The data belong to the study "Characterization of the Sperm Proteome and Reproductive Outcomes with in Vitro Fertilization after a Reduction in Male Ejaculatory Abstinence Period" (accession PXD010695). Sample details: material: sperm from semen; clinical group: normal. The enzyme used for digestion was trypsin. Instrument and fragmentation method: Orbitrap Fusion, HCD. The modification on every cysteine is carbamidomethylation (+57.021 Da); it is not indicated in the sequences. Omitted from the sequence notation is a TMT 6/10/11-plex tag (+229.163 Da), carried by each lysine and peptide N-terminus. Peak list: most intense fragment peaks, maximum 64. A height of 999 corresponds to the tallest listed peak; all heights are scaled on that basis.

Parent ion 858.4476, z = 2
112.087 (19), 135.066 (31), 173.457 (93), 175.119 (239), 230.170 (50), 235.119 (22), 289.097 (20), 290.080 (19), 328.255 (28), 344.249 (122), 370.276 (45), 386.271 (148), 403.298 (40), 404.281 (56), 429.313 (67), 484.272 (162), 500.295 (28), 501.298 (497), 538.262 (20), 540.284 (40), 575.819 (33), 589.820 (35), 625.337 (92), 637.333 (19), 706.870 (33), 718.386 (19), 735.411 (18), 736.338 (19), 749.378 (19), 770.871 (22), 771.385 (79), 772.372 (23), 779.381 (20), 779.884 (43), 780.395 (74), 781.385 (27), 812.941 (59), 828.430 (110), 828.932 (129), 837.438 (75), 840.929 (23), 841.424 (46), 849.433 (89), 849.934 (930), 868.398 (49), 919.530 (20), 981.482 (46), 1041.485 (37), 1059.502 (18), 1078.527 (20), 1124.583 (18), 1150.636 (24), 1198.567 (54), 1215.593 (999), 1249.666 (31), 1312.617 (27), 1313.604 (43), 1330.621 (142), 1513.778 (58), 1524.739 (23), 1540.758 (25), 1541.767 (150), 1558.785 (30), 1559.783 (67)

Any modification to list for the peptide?
Modifications to report: none.

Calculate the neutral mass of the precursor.
Take the m/z, subtract 1.00728, multiply what remains by 2, and you get 1714.881 Da.

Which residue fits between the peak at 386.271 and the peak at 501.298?
Between the peaks lies a gap of 115.027, matching aspartate (D), for which the residue mass is 115.027.

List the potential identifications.
RDPHLACVAYER, 0.99

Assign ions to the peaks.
{"112.087": "imm(R-NH3)", "175.119": "y1+", "230.170": "cleaved tag", "235.119": "int. PH", "386.271": "b1+", "484.272": "b2-NH3+", "501.298": "b2+", "538.262": "y4+", "540.284": "b7++", "589.820": "b8++", "625.337": "b9++", "637.333": "y5+", "706.870": "b10++", "718.386": "b4-NH3+", "735.411": "b4+", "771.385": "b11++", "849.433": "parent-H2O++", "849.934": "parent-NH3++", "868.398": "y7+", "919.530": "b6+", "981.482": "y8+", "1198.567": "y10-NH3+", "1215.593": "y10+", "1249.666": "b9+", "1312.617": "y11-H2O+", "1313.604": "y11-NH3+", "1330.621": "y11+", "1513.778": "a11+", "1524.739": "b11-NH3+", "1541.767": "b11+"}

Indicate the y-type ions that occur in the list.
y1, y4, y5, y7, y8, y10 and y11.

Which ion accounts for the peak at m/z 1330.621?
That peak, m/z 1330.621, is y11+: the last 11 residues (DPHLACVAYER), charge 1+.